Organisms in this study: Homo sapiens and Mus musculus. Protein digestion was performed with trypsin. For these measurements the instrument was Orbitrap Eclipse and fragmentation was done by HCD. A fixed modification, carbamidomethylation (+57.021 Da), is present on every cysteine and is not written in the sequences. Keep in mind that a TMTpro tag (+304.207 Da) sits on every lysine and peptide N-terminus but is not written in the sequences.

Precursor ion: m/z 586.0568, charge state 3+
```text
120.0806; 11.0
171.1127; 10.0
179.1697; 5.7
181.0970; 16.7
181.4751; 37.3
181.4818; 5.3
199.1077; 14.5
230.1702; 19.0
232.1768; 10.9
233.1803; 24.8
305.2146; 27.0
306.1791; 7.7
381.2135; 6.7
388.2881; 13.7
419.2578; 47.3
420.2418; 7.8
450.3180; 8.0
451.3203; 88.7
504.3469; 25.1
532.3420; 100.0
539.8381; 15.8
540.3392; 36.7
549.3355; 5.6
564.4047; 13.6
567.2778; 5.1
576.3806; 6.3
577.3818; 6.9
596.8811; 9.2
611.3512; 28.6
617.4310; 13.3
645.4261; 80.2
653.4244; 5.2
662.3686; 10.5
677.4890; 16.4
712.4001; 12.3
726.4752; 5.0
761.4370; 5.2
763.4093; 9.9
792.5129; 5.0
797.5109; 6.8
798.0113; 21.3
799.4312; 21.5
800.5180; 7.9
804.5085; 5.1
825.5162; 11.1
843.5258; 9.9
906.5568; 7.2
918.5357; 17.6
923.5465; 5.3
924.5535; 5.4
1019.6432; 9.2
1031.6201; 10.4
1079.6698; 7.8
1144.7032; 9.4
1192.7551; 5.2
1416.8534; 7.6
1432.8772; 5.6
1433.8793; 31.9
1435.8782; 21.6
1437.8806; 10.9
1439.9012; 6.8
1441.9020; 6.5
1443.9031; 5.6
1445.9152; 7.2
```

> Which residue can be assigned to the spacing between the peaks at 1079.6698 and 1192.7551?
The residue mass of leucine or isoleucine (L/I) is 113.0841, which matches the gap of 113.0853.

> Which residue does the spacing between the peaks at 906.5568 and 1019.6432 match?
Observed 113.0864, residue mass 113.0841, matched to leucine or isoleucine (L/I).

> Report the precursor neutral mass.
The value is 1755.149 Da, the product of (m/z − 1.00728) and 3.

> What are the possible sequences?
KLNDLIK
Confidence in the match: 0.95
Other candidates: -

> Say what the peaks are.
305.21 whole tag, 451.32 y(1), 540.34 b(4)^2, 564.40 y(2), 596.88 b(5)^2, 653.42 b(6)^2, 677.49 y(3), 792.51 y(4), 906.56 y(5), 1019.64 y(6), 1079.67 b(4), 1192.76 b(5)

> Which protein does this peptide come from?
EH domain-containing protein 3 (EHD3, Q9NZN3, Homo sapiens), residues 293 to 299; the same sequence is also encoded elsewhere (other genes: 6).

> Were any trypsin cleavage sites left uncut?
Yes, 1: after K1.

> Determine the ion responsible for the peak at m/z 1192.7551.
The peak at m/z 1192.7551 is assigned to b(5), which represents the first 5 residues (KLNDL), charge 1+.

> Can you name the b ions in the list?
b4, b5 and b6.